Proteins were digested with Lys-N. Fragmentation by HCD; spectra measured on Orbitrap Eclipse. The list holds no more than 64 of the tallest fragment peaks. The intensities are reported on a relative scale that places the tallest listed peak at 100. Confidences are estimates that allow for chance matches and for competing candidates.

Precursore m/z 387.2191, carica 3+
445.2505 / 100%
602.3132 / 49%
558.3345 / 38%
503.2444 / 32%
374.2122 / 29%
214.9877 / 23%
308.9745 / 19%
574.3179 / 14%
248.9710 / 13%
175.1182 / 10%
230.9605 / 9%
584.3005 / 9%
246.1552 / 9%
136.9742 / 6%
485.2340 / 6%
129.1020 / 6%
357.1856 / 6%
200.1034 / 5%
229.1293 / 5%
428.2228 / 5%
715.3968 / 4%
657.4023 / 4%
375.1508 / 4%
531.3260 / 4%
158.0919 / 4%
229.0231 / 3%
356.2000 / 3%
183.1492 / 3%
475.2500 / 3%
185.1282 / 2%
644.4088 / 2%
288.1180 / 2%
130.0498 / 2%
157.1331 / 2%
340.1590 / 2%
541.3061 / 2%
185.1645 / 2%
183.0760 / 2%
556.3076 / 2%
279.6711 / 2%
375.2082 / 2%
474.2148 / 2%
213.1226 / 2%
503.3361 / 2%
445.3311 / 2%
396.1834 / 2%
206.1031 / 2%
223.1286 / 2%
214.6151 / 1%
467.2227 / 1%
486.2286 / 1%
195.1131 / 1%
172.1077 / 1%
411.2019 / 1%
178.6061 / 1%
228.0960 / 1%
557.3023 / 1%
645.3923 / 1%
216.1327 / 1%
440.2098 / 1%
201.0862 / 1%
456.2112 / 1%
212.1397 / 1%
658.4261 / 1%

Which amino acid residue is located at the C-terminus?
The residue is arginine (R).

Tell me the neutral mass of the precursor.
The neutral mass is 1158.635 Da, from (m/z − 1.00728) × 3.

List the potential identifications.
KSSAEVIAQAR
Confidence: 0.99

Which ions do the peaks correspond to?
ion	m/z
y1	175.1182
y2	246.1552
y3	374.2122
y4	445.2505
y4++	223.1286
y5	558.3345
y5++	279.6711
y6	657.4023
b2	216.1327
b5	503.2444
b6	602.3132
b7	715.3968
y1-NH3	158.0919
y2-NH3	229.1293
y3-H2O	356.2000
y3-NH3	357.1856
y4-NH3	428.2228
y4-NH3++	214.6151
y5-NH3	541.3061
b5-H2O	485.2340
b6-H2O	584.3005
a5	475.2500
a6	574.3179
int(IA-CO)	157.1331
int(AQ-CO)	172.1077
int(AE-H2O)	183.0760
int(IA)	185.1282
int(AQ)	200.1034
int(AE)	201.0862
int(SAE)	288.1180
int(SSAE)	375.1508

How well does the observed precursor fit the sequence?
Computed m/z 387.2192, giving -0.2 ppm error.

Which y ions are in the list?
y1, y2, y3, y4, y5 and y6.

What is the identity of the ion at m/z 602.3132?
Peak at m/z 602.3132, assigned b6: the first 6 residues (KSSAEV), charge 1+.

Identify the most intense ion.
For m/z 445.2505, the assignment is y4: the last 4 residues (AQAR), charge 1+.